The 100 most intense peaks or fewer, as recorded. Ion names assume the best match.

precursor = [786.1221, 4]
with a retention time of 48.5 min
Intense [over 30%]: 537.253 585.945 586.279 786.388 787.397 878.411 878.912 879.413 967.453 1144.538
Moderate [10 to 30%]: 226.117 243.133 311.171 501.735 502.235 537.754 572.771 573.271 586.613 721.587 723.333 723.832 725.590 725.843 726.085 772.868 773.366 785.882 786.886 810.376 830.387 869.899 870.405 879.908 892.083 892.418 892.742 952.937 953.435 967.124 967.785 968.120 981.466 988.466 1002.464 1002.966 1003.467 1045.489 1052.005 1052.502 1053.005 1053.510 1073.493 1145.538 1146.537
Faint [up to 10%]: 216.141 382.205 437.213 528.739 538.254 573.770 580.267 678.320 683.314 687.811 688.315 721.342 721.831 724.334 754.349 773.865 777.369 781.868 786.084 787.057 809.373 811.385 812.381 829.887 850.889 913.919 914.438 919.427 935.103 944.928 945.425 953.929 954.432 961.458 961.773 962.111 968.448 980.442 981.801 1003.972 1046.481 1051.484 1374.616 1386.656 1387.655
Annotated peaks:
| m/z | ion |
|---|---|
| 683.314 | y7 |
| 754.349 | y8 |
| 988.466 | y10 |
| 1045.489 | y11 |
| 1374.616 | y14 |
| 687.811 | y14^2+ |
| 723.333 | y15^2+ |
| 772.868 | y16^2+ |
| 829.887 | y17^2+ |
| 878.411 | y18^2+ |
| 585.945 | y18^3+ |
| 913.919 | y19^2+ |
| 892.083 | y26^3+ |
| 967.124 | y28^3+ |
| 725.590 | y28^4+ |
| 243.133 | b2 |
| 1386.656 | b12 |
| 869.899 | y18-NH3^2+ |
| 781.868 | precursor-NH3^4+ |
| 311.171 | int. PNV |
| 382.205 | int. APNV |
| 586.279 | y18^3+ iso1 |
| 586.613 | y18^3+ iso2 |
| 688.315 | y14^2+ iso1 |
| 723.832 | y15^2+ iso1 |
| 724.334 | y15^2+ iso2 |
| 725.843 | y28^4+ iso1 |
| 773.366 | y16^2+ iso1 |
| 773.865 | y16^2+ iso2 |
| 830.387 | y17^2+ iso1 |
| 870.405 | y18-NH3^2+ iso1 |
| 878.912 | y18^2+ iso1 |
| 879.413 | y18^2+ iso2 |
| 879.908 | y18^2+ iso3 |
| 892.418 | y26^3+ iso1 |
| 967.453 | y28^3+ iso1 |
| 967.785 | y28^3+ iso2 |
| 968.120 | y28^3+ iso3 |
| 1387.655 | b12 iso1 |
Rank 1: EIPQAERYQEAAPNVANNTGPHAASCFGAK - 0.98
Chemical formula: C134H205N41O45S; Calculated monoisotopic mass: 3140.4734 Da; Precursor error: -4.5 ppm; Explained intensity: 42%; Backbone bonds with an ion: 12 of 29; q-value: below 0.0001; From protein: Catenin delta-1 (CTNND1, O60716); Observed mass: 3140.459 Da; Order taken from the database: E1-I2, P3-Q4, A5-A11, N17-T19, P21-H22, A24-K30

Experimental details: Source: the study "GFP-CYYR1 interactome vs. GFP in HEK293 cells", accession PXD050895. The sample was sourced from Homo sapiens. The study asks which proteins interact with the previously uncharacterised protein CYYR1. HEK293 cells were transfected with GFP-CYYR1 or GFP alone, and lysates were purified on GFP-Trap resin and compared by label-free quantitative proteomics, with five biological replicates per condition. Digest: trypsin. The spectra come from Q Exactive HF-X, and fragmentation was by HCD.